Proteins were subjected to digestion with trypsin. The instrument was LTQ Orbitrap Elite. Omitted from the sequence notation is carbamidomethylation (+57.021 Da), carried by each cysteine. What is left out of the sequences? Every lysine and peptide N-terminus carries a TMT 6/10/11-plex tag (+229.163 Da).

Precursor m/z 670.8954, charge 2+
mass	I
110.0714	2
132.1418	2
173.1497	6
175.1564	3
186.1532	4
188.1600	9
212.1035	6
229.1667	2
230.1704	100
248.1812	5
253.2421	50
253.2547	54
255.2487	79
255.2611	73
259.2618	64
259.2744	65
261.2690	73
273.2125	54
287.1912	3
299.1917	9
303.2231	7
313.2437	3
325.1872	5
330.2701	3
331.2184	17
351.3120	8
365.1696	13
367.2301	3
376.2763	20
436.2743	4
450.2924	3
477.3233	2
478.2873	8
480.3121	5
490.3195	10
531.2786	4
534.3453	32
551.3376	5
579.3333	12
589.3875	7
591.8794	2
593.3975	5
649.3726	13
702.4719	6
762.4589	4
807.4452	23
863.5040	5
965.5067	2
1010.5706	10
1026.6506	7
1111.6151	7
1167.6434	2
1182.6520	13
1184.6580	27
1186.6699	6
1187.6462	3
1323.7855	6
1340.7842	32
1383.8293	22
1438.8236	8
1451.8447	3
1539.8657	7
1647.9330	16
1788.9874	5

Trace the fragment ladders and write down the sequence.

The neutral mass of the precursor (m/z 670.8954, 2+) is 1339.776 Da.

Here is the y series, read from the C-terminus and starting from water plus a proton (19.018):
y1 376.2763: +357.2585 = K(+229.16)
y2 477.3233: +101.0470 = T
y3 534.3453: +57.0220 = G
y4 649.3726: +115.0273 = a gap consistent with D
y5 762.4589: +113.0863 = L/I
y6 863.5040: +101.0451 = T
y7 1010.5706: +147.0666 = F
The last y ion falls 330.21 short of MH+, which corresponds to T with the terminal +229.16

From the N-terminus, the b series, with one proton (1.007) as its origin:
b1 331.2184: +330.2111 = T with the terminal +229.16
b2 478.2873: +147.0689 = F
b3 579.3333: +101.0460 = T
b5 807.4452: +228.1119 = a gap that fits D + L/I, or E + V, or M + P (order open)
b7 965.5067: +158.0615 = a gap that fits A + S, or G + T (order open)
Interval from the last b ion to the full peptide (MH+ less H2O): 357.27 = K(+229.16)

These singly charged ions give only part of the sequence: TFTL{115.0273}GTK. Any L could be I.

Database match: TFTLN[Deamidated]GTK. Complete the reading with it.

The gap of 115.0273 is N[Deamidated], calculated 115.027.
Whole peptide: calculated 1339.775 Da, measured 1339.776.

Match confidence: near certain
What each peak is:
mz,ion
230.1704,intact tag
303.2231,a1
325.1872,y4++
331.2184,b1
376.2763,y1
450.2924,a2
477.3233,y2
478.2873,b2
534.3453,y3
551.3376,a3
579.3333,b3
649.3726,y4
762.4589,y5
807.4452,b5
863.5040,y6
965.5067,b7
1010.5706,y7
1340.7842,parent